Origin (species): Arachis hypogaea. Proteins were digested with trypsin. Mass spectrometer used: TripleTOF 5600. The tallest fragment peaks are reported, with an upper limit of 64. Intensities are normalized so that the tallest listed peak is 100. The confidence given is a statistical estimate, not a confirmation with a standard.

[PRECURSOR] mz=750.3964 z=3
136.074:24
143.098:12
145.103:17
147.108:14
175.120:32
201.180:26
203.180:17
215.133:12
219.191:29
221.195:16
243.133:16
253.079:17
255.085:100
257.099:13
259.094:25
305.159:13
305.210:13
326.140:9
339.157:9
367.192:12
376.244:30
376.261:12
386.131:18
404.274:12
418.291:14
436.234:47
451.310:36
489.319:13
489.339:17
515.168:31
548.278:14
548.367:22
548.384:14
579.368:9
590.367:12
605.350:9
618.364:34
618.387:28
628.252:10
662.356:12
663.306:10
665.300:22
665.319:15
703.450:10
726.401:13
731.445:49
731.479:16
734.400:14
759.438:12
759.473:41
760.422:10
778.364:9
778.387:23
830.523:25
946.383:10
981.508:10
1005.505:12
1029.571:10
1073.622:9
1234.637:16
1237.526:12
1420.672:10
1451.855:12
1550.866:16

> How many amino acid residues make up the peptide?
19 residues in total.

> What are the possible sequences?
(+304.21)-ALELVNAGATNLINDGGFR
Probability: 99%

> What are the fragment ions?
y1 at 175.120 | y2-NH3 at 305.159 | b1 at 376.244 | y4 at 436.234 | b2 at 489.339 | b3 at 618.387 | y6 at 665.300 | y7 at 778.387 | b5 at 830.523 | y9 at 1005.505 | y12 at 1234.637

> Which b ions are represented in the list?
b1, b2, b3 and b5.

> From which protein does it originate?
GDSL esterase/lipase (Ahy_A06g027294, A0A445CN60), residues 151 to 169 (other genes whose proteins hold it: 1).

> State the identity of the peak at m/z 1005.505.
The signal at m/z 1005.505 is annotated y9: the last 9 residues (NLINDGGFR), charge 1+.

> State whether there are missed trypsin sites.
No, none.